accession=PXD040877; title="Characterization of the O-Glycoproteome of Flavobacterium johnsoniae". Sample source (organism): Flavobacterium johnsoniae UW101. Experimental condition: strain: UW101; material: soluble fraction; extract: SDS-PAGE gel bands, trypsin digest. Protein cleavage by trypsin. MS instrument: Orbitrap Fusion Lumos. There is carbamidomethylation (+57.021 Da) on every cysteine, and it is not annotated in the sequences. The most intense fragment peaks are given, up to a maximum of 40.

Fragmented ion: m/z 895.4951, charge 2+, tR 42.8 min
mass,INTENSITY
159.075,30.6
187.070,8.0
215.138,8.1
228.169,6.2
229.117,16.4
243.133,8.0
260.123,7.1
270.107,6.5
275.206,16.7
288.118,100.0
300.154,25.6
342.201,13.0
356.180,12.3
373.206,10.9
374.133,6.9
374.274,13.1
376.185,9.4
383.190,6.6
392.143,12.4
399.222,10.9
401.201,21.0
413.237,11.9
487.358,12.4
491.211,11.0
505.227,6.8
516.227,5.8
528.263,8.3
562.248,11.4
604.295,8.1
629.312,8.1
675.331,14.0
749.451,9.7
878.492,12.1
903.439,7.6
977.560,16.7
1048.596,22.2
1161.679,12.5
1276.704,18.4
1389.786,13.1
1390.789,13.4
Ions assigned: b(2) = 159.075, internal GE = 187.070, internal EI-28 = 215.138, internal VK = 228.169, internal LD = 229.117, internal EI = 243.133, a(3) = 260.123, b(3)-18 = 270.107, y(2) = 275.206, b(3) = 288.118, internal GEI = 300.154, internal ILD = 342.201, a(4) = 373.206, internal EFD-18 = 374.133, y(3) = 374.274, internal VEF = 376.185, b(4)-18 = 383.190, internal EFD = 392.143, internal DLAV = 399.222, b(4) = 401.201, internal GEIL = 413.237, y(4) = 487.358, internal VEFD = 491.211, internal EFDI = 505.227, b(6) = 629.312, y(6) = 749.451, y(7) = 878.492, y(8) = 977.560, y(9) = 1048.596, y(10) = 1161.679, y(11) = 1276.704, y(12) = 1389.786, y(12) isotope = 1390.789
Rank 1: TGEILDLAVEFDIVKK
Probability correct: 0.99
PTMs: none
Calculated mass: 1788.9873 Da
Error: -6.5 ppm
Protein: Protein RecA (recA, A5FLA2)
Location: 273-288
Protein's organism: Flavobacterium johnsoniae
Precursor neutral mass: 1788.976 Da
Order not fixed by the main ion series: T1-G2, F11-D12